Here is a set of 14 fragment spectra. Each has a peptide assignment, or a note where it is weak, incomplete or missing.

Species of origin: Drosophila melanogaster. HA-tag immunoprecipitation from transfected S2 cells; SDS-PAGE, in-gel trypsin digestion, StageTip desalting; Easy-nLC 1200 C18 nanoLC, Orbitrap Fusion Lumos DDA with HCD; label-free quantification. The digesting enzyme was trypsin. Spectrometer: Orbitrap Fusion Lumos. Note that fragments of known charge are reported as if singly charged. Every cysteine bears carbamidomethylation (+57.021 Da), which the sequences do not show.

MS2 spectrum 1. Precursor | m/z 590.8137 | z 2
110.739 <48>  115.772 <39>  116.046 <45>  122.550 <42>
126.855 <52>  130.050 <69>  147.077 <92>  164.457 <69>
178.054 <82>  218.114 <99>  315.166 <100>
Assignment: ILDLPDAQPAQ
Posterior probability: 0.90
Modified residues: none
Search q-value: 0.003
Neutral mass: 1179.613 Da
Residues whose order the peaks leave open: I1-Q8
Fragment ions: 130.050 (y(1)-NH3), 147.077 (y(1)), 218.114 (y(2)), 315.166 (y(3))

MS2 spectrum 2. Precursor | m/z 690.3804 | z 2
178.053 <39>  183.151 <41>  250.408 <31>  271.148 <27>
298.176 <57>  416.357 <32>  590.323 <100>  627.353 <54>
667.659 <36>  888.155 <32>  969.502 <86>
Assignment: VTPLDGGLPAGASPK
Posterior probability: 0.90
Modified residues: none
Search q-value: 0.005
Neutral mass: 1378.746 Da
Residues whose order the peaks leave open: V1-T2, D5-L8, P9-K15
Fragment ions: 298.176 (b(3)), 590.323 (y(13)(2+)), 627.353 (y(7)), 969.502 (y(11))

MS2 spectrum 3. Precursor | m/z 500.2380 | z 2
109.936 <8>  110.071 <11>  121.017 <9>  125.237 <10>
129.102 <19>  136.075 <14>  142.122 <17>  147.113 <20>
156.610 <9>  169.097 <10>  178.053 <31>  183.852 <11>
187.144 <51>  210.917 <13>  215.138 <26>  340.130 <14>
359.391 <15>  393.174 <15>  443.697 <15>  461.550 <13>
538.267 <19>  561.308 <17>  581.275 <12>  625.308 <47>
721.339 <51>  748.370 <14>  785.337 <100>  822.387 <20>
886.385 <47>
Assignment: LTCSLMM(ox)K
Posterior probability: 0.50
Close rivals: LTCSLM(ox)MK [0.45]
The peaks do not settle the modification site.
Neutral mass: 998.461 Da
Fragment ions (best match): 129.102 (y(1)-H2O), 147.113 (y(1)), 187.144 (a(2)), 215.138 (b(2)), 393.174 (y(6)(2+)), 443.697 (y(7)(2+)), 538.267 (y(4)), 561.308 (y(5)-CH4SO), 625.308 (y(5)), 721.339 (y(6)-CH4SO), 785.337 (y(6)), 822.387 (y(7)-CH4SO), 886.385 (y(7))

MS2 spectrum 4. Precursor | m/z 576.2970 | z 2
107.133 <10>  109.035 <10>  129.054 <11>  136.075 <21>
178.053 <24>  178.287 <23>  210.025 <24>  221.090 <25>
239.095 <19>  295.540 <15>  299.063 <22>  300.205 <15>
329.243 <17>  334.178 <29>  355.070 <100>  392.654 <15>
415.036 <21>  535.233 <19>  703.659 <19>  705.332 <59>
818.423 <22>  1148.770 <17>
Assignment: YGLIGLNGCGK
Posterior probability: 0.90
Modified residues: only the fixed ones
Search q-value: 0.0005
Neutral mass: 1150.579 Da
Residues whose order the peaks leave open: Y1-G2, G5-L6, N7-K11
Fragment ions: 136.075 (imm. Y), 221.090 (b(2)), 334.178 (b(3)), 535.233 (y(5)), 705.332 (y(7)), 818.423 (y(8))

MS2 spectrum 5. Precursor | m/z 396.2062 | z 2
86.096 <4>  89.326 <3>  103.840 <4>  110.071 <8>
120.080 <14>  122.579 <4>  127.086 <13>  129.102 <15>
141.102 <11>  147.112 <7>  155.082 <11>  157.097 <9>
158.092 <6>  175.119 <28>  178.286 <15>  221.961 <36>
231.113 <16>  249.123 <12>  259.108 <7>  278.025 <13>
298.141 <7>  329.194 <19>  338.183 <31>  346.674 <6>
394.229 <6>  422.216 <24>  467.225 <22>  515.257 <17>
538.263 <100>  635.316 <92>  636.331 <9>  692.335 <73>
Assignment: VGPAEYR
Posterior probability: 0.99
Modified residues: none
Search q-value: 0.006
Neutral mass: 790.398 Da
Residues whose order the peaks leave open: none
Fragment ions: 127.086 (int. GP-CO), 129.102 (a(2)), 155.082 (int. GP), 157.097 (b(2)), 158.092 (y(1)-NH3), 175.119 (y(1)), 298.141 (int. PAE), 338.183 (y(2)), 346.674 (y(6)(2+)), 467.225 (y(3)), 538.263 (y(4)), 635.316 (y(5)), 692.335 (y(6))

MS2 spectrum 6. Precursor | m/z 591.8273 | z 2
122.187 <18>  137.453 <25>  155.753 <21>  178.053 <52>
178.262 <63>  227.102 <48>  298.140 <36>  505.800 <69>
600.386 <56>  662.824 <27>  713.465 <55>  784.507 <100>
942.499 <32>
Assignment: GDPEALALIQR
Posterior probability: 0.90
Modified residues: none
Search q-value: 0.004
Neutral mass: 1181.640 Da
Residues whose order the peaks leave open: G1-D2, P3-E4, A7-R11
Fragment ions: 227.102 (int. PE), 298.140 (int. PEA), 505.800 (y(9)(2+)), 600.386 (y(5)), 713.465 (y(6)), 784.507 (y(7))

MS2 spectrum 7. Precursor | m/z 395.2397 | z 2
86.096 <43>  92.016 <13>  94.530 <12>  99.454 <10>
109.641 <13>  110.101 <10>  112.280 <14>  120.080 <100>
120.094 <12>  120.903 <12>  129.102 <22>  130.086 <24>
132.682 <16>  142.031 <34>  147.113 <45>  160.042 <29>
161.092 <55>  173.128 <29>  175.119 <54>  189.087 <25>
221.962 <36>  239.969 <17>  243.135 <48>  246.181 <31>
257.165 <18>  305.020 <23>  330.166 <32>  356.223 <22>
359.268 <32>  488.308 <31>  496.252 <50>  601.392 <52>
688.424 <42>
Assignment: TSIELVK
Posterior probability: 0.99
Modified residues: none
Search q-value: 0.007
Neutral mass: 788.465 Da
Residues whose order the peaks leave open: none
Fragment ions: 86.096 (imm. L/I), 129.102 (y(1)-H2O), 130.086 (y(1)-NH3), 147.113 (y(1)), 161.092 (a(2)), 189.087 (b(2)), 246.181 (y(2)), 330.166 (int. SIE), 359.268 (y(3)), 488.308 (y(4)), 601.392 (y(5)), 688.424 (y(6))

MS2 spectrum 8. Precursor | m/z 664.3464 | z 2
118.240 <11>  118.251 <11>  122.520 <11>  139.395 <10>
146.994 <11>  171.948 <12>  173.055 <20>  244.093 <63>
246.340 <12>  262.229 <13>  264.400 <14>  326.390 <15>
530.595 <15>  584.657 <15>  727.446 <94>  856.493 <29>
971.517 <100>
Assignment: DGAIDEPALSLAR
Posterior probability: 0.90
Modified residues: none
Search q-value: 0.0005
Neutral mass: 1326.678 Da
Residues whose order the peaks leave open: D1-G2, P7-R13
Fragment ions: 173.055 (b(2)), 244.093 (b(3)), 727.446 (y(7)), 856.493 (y(8)), 971.517 (y(9))

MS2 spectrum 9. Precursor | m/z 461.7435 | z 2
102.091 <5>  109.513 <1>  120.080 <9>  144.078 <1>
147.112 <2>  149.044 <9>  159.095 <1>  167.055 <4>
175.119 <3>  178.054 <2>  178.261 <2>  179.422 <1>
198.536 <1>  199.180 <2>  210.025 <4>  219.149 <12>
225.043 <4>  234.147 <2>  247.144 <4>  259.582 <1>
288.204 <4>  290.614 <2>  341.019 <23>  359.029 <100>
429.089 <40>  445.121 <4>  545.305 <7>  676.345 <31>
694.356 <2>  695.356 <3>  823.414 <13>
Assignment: VFMQELR
Posterior probability: 0.98
Modified residues: none
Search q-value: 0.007
Neutral mass: 921.472 Da
Residues whose order the peaks leave open: Q4-E5
Fragment ions: 120.080 (imm. F), 175.119 (y(1)), 219.149 (a(2)), 247.144 (b(2)), 288.204 (y(2)), 545.305 (y(4)), 676.345 (y(5)), 823.414 (y(6))

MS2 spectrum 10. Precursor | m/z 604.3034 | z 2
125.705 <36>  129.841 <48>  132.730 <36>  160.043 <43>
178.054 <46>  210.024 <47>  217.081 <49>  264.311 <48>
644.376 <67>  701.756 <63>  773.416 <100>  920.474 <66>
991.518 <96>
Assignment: SEAFEQEIVR
Posterior probability: 0.90
Modified residues: none
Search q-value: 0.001
Neutral mass: 1206.592 Da
Residues whose order the peaks leave open: S1-E2, Q6-R10
Fragment ions: 217.081 (b(2)), 644.376 (y(5)), 773.416 (y(6)), 920.474 (y(7)), 991.518 (y(8))

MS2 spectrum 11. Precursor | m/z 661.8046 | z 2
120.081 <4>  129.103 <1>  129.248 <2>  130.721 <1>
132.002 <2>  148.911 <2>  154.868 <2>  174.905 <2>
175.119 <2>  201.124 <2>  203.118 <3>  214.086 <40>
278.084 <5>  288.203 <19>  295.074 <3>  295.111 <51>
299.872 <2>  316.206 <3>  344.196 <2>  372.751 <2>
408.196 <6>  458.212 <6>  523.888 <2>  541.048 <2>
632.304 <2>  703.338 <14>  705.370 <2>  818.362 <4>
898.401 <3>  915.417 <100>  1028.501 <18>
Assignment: FM(ox)IPDANDDIR
Posterior probability: 0.99
Modified residues: oxidation on M2
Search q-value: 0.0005
Neutral mass: 1321.595 Da
Residues whose order the peaks leave open: F1-M2, N7-D9
Fragment ions: 120.081 (imm. F), 175.119 (y(1)), 288.203 (y(2)), 295.111 (b(2)), 344.196 (b(3)-CH4SO), 408.196 (b(3)), 458.212 (y(8)(2+)), 632.304 (y(5)), 703.338 (y(6)), 818.362 (y(7)), 915.417 (y(8)), 1028.501 (y(9))

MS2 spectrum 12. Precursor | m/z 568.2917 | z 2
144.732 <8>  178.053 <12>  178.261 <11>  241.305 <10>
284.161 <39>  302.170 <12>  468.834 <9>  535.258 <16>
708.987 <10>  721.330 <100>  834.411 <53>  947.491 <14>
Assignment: STIIGESLCR
Posterior probability: 0.90
Modified residues: only the fixed ones
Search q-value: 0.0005
Neutral mass: 1134.569 Da
Residues whose order the peaks leave open: S1-T2, G5-E6, S7-R10
Fragment ions: 284.161 (b(3)-H2O), 302.170 (b(3)), 535.258 (y(4)), 721.330 (y(6)), 834.411 (y(7)), 947.491 (y(8))

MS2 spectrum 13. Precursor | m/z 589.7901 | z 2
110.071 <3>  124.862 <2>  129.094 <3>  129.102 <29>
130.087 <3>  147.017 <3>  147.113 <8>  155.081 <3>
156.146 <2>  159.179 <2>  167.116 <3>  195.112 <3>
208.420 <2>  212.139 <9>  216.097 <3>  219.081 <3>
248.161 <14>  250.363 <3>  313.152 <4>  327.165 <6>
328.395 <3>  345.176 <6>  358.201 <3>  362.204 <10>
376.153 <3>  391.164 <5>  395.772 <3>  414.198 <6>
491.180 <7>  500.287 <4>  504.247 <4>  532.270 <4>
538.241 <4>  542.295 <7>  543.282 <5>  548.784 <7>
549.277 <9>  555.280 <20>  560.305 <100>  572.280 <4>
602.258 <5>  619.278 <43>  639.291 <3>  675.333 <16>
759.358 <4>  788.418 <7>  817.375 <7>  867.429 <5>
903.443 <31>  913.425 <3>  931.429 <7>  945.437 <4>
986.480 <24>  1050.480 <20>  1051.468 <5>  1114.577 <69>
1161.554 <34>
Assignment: KM(ox)DIDPTNTK
Posterior probability: 0.99
Modified residues: oxidation on M2
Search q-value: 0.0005
Neutral mass: 1177.566 Da
Residues whose order the peaks leave open: P6-T7
Fragment ions: 129.102 (y(1)-H2O), 130.087 (y(1)-NH3), 147.113 (y(1)), 212.139 (b(2)-CH4SO), 216.097 (int. TN), 248.161 (y(2)), 313.152 (int. PTN), 327.165 (b(3)-CH4SO), 345.176 (y(3)-NH3), 362.204 (y(3)), 376.153 (int. M(ox)DI), 391.164 (b(3)), 414.198 (int. PTNT), 491.180 (int. M(ox)DID), 504.247 (b(4)), 542.295 (y(5)-H2O), 543.282 (y(5)-NH3), 555.280 (b(5)-CH4SO), 560.305 (y(5)), 619.278 (b(5)), 675.333 (y(6)), 788.418 (y(7)), 817.375 (b(7)), 903.443 (y(8)), 931.429 (b(8)), 986.480 (y(9)-CH4SO), 1050.480 (y(9))

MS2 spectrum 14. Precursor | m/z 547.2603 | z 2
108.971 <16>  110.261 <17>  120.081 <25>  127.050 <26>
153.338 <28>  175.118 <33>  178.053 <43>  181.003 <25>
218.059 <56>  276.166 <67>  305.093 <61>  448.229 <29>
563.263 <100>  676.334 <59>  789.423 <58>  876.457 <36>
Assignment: CGSLIDLCR
Posterior probability: 0.99
Modified residues: only the fixed ones
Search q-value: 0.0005
Neutral mass: 1092.506 Da
Residues whose order the peaks leave open: C1-G2, L7-C8
Fragment ions: 175.118 (y(1)), 218.059 (b(2)), 305.093 (b(3)), 448.229 (y(3)), 563.263 (y(4)), 676.334 (y(5)), 789.423 (y(6)), 876.457 (y(7))